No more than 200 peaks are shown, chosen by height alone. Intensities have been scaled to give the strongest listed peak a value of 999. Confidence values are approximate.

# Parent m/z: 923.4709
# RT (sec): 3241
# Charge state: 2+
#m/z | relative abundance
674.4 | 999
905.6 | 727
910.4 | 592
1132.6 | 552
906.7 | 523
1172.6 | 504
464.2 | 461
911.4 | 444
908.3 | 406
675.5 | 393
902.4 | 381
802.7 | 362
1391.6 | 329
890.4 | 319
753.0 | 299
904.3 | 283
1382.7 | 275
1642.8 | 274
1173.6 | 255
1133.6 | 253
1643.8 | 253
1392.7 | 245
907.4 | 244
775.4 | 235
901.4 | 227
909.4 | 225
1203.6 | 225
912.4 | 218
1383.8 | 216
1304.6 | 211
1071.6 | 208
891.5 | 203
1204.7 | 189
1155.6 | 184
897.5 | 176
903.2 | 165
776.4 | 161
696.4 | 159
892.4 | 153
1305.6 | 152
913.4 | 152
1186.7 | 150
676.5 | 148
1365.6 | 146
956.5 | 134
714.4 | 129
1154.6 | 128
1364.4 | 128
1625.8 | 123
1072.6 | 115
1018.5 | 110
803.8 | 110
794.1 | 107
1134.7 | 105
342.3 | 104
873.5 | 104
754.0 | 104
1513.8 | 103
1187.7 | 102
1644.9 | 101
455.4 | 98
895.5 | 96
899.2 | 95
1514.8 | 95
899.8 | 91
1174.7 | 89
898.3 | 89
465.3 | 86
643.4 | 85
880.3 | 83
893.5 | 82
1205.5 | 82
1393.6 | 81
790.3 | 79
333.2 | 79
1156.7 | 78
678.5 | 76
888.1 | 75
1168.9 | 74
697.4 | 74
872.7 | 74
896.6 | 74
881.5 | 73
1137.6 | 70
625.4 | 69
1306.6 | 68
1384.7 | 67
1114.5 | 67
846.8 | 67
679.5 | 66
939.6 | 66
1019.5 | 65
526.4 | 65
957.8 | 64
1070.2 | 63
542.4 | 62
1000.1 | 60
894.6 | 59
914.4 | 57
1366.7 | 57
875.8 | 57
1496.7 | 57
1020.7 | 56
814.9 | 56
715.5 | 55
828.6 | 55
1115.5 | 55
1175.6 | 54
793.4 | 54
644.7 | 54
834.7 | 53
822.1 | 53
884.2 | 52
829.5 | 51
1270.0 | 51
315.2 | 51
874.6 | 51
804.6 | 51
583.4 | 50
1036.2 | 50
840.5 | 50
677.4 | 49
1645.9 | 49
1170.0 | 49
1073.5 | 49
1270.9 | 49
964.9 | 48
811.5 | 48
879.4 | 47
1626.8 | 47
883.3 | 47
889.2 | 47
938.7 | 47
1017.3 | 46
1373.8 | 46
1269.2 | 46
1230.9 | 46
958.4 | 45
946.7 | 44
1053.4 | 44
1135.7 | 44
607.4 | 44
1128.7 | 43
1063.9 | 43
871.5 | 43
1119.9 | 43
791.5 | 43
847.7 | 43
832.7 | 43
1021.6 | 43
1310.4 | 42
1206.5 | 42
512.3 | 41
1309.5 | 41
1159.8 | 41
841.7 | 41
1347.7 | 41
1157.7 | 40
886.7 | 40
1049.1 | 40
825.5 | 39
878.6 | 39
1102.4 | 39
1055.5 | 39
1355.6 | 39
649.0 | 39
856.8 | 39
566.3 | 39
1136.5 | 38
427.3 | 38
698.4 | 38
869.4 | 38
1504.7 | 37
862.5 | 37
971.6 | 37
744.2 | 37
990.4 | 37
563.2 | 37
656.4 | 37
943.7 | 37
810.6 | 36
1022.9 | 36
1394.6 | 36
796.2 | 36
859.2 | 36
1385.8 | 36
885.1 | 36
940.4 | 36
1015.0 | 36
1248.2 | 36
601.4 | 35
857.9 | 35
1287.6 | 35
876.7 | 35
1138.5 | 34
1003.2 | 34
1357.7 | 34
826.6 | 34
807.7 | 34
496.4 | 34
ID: LEVLSTANQDTPIMEGK [firm]
Intensity explained: 45%
Backbone bonds with an ion: 13 of 16
Neutral mass: 1844.927 Da
Residues the ladder does not order: L1-E2, P12-I13, G16-K17
Assignments: y6 674.4 | y10 1132.6 | b11 1172.6 | y4 464.2 | y6 isotope 675.5 | y15++ 802.7 | y13 1391.6 | y8 890.4 | y14++ 753.0 | b13 1382.7 | b15 1642.8 | b11 isotope 1173.6 | y10 isotope 1133.6 | b15 isotope 1643.8 | y13 isotope 1392.7 | y7 775.4 | y11 1203.6 | b13 isotope 1383.8 | y12 1304.6 | b10 1071.6 | y8 isotope 891.5 | y11 isotope 1204.7 | b11-NH3 1155.6 | b7-H2O 696.4 | y12 isotope 1305.6 | b9 956.5 | b7 714.4 | b11-H2O 1154.6 | b15-NH3 1625.8 | b10 isotope 1072.6 | y9 1018.5 | b3 342.3 | b14 1513.8 | b4 455.4 | b14 isotope 1514.8 | y4 isotope 465.3 | b6 643.4 | y3 333.2 | b11-NH3 isotope 1156.7 | b7-H2O isotope 697.4 | b6-H2O 625.4 | y10-H2O 1114.5 | b9-NH3 939.6 | y9 isotope 1019.5 | b5 542.4 | b14-NH3 1496.7 | b7 isotope 715.5 | y3-H2O 315.2 | b8-NH3 811.5 | b15-NH3 isotope 1626.8 | a4 427.3 | y14 1504.7 | b9-NH3 isotope 940.4 | y12-NH3 1287.6

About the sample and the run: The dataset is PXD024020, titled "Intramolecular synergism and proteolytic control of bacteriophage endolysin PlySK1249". Organisms in this study: Streptococcus agalactiae FSL S3-026 and Streptococcus dysgalactiae subsp. equisimilis SK1249. Protein digestion was performed with trypsin. MS2 resolution: low (0.5 m/z tolerance).